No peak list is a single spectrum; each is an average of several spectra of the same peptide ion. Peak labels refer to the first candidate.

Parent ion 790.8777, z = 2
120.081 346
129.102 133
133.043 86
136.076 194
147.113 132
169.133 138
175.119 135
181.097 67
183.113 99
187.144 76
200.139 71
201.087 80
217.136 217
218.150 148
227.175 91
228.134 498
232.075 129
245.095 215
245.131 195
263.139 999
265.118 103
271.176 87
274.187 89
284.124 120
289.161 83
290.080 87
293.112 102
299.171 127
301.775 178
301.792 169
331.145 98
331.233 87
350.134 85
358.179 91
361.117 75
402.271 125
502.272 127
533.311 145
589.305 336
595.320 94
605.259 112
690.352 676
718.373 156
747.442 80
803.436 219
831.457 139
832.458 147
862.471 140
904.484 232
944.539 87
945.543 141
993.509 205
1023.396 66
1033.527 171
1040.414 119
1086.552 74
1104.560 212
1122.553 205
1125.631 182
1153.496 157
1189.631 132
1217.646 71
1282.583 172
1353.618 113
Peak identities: 147.113 y1 +K, 218.150 y2 +A, 331.233 y3 +L, 402.271 y4 +A, 533.311 y5 +M, 747.442 y7 +TI, 862.471 y8 +D, 993.509 y9 +M, 1122.553 y10 +E, 1282.583 y11 +C(cam), 1353.618 y12 +A, 228.134 b3 +AGV, 299.171 b4 +A, 129.102 y1-H2O, 200.139 a3, 271.176 a4, 331.145 internal-VAC(cam), 361.117 internal-AC(cam)E, 133.043 C(cam) immonium
Ranked matches:
1. AGVAC(cam)EMDTIMALAK (very strong, 99%)
Formula: C65H113N17O22S3 | Protein: dTDP-4-amino-4,6-dideoxygalactose transaminase (wecE, P27833) | Species: Escherichia coli | Residues whose order the peaks leave open: A1-V3, T9-I10

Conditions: The sample is from Escherichia coli. The data were collected using HCD fragmentation.